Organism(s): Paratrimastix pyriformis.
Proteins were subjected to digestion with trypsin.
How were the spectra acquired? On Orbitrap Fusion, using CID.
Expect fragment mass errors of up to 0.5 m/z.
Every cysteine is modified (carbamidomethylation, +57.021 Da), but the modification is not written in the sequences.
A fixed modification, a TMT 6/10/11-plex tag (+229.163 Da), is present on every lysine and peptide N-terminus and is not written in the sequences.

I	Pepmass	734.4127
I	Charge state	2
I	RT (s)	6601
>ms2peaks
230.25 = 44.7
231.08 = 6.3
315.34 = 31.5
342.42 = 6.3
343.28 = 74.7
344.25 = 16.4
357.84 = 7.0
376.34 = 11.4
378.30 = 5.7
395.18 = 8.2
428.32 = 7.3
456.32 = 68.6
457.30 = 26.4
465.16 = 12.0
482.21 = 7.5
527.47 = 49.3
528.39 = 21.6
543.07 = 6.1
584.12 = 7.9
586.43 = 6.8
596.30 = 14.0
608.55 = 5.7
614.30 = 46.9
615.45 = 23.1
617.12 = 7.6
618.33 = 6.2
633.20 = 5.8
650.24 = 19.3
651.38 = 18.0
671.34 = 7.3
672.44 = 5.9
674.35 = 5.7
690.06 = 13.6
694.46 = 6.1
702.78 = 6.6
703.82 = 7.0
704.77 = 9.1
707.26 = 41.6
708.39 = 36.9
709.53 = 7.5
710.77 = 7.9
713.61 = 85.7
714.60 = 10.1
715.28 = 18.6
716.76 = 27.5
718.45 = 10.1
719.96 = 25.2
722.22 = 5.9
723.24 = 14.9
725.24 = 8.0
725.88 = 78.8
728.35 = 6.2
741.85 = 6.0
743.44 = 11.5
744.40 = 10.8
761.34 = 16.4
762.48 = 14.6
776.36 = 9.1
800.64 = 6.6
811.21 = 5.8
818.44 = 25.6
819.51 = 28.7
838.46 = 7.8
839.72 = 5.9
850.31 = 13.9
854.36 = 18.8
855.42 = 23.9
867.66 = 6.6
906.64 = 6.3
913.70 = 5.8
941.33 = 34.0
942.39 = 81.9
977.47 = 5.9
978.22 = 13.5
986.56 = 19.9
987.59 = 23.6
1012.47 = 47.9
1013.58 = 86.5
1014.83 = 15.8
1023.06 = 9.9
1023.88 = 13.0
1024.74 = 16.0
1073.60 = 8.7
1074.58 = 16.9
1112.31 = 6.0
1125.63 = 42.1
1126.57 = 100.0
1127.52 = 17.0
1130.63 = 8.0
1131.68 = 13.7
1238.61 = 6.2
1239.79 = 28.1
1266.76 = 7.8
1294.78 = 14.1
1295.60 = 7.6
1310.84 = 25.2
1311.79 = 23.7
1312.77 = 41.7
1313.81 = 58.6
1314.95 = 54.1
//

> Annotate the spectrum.
b1 343.28; b2 456.32; b3 527.47; y10 1012.47; b4 614.30; y11 1125.63; y7 707.26; y9 941.33; a1 315.34; b2 M+1 457.30; b6 818.44; b4 M+1 615.45; b3 M+1 528.39; b8 986.56; y6 650.24; y8 854.36; b5 761.34; b4-H2O 596.30; y4-NH3 465.16; b5-H2O 743.44; b9 1073.60; y3 395.18; b10 1130.63; y4 482.21; a2 428.32; a4 586.43; b6-H2O 800.64; y6-NH3 633.20; y3-NH3 378.30

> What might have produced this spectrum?
LLASFGPASGYR (near certain)

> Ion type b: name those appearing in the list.
b1, b2, b3, b4, b5, b6, b8, b9 and b10.